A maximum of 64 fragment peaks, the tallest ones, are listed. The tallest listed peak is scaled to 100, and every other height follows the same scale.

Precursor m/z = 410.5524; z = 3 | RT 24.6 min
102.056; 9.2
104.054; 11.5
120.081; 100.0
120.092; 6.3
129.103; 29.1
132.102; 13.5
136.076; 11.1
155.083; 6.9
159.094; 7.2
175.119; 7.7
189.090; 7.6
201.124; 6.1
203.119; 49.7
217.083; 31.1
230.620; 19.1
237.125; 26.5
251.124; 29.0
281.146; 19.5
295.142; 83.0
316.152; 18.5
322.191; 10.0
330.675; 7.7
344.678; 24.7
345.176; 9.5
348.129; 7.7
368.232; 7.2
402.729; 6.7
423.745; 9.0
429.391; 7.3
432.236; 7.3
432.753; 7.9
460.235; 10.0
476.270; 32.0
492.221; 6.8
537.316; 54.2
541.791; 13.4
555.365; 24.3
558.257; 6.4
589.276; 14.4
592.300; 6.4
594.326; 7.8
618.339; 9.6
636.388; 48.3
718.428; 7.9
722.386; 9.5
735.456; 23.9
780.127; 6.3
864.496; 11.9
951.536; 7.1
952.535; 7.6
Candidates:
1. FMSEVVSKFR [99%]
Mods: none
Formula: C56H88N14O15S
Calculated mass: 1228.6274 Da
Error: +6.4 ppm
Share of listed intensity explained: 50%
Cleavages seen: 8 of 9
From protein: Fe-S oxidoreductase (SAMN02745219_02671, A0A1M6JQL7)
Measured neutral mass: 1228.635 Da
Residues the ladder does not order: S7-K8
Fragment annotation: [(175.119, "y1"), (322.191, "y2"), (537.316, "y4"), (636.388, "y5"), (735.456, "y6"), (368.232, "y6 2+"), (864.496, "y7"), (432.753, "y7 2+"), (951.536, "y8"), (476.270, "y8 2+"), (541.791, "y9 2+"), (718.428, "y6-NH3"), (423.745, "y7-H2O 2+"), (251.124, "a2"), (189.090, "internal-SE-CO"), (217.083, "internal-SE"), (316.152, "internal-SEV"), (102.056, "E immonium"), (104.054, "M immonium"), (120.081, "F immonium"), (952.535, "y8 isotope")]

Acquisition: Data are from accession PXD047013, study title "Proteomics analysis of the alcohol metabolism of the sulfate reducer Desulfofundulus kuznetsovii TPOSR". The sample derives from Desulfofundulus sp. TPOSR. Sample details: strain: TPOSR (DSM 110707); genome: GCF_011393055.1; material: cells; treatment: methanol (20 mM) as electron donor; time: mid-exponential phase. The proteins underwent trypsin digestion. Fragmentation: HCD; instrument: Orbitrap Exploris 480.